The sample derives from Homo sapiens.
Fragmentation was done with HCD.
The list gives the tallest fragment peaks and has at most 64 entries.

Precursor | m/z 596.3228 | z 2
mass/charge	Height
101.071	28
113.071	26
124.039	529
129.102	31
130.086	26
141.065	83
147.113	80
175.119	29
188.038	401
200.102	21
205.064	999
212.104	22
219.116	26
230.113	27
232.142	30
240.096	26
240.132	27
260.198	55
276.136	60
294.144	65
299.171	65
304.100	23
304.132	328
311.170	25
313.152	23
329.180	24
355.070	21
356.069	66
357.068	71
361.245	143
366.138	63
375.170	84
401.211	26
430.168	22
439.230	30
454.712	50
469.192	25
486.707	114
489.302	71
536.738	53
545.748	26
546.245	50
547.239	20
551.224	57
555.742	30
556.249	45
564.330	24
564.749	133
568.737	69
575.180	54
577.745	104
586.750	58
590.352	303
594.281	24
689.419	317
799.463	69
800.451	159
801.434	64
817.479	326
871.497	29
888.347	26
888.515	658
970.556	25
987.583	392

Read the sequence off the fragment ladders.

At charge 2+, a precursor m/z of 596.3228 gives a neutral mass of 1190.631 Da.

With water plus a proton (19.018) as the starting point, the y ladder from the C-terminus reads:
y1 147.113: +128.095 = K
y2 260.198: +113.085 = L/I
y3 361.245: +101.047 = T
y4 489.302: +128.057 = Q
y5 590.352: +101.050 = T
y6 689.419: +99.067 = V
y7 817.479: +128.060 = Q
y8 888.515: +71.036 = A
y9 987.583: +99.068 = V
Last y ion to MH+: 204.06 = a mass that would fit G + M(+15.99)

b series, read from the N-terminus, beginning at a proton (1.007):
b2 205.064: +204.057 = a mass that would fit G + M(+15.99)
b3 304.132: +99.068 = V
b4 375.170: +71.038 = A

The steps fix <gap 204.057>VAQVTQTLK, where a mass stands for residues that they leave open. I and L are not distinguished.

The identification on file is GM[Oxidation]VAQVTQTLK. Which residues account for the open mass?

- GM[Oxidation]: calculated 204.057, observed 204.057
The peptide's calculated mass is 1190.633 Da.

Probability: 99%
Fragment ions: imm(Q) at 101.071, y1-H2O at 129.102, y1-NH3 at 130.086, b2-CH4SO at 141.065, y1 at 147.113, AQ internal at 200.102, b2 at 205.064, TQ-H2O internal at 212.104, TQ internal at 230.113, b3-CH4SO at 240.132, y2 at 260.198, a3 at 276.136, VAQ internal at 299.171, b3 at 304.132, b4-CH4SO at 311.170, QVT internal at 329.180, y3 at 361.245, b4 at 375.170, b5-CH4SO at 439.230, y4 at 489.302, y5 at 590.352, y6 at 689.419, y7-H2O at 799.463, y7-NH3 at 800.451, y7 at 817.479, y8-NH3 at 871.497, y8 at 888.515, y9-NH3 at 970.556, y9 at 987.583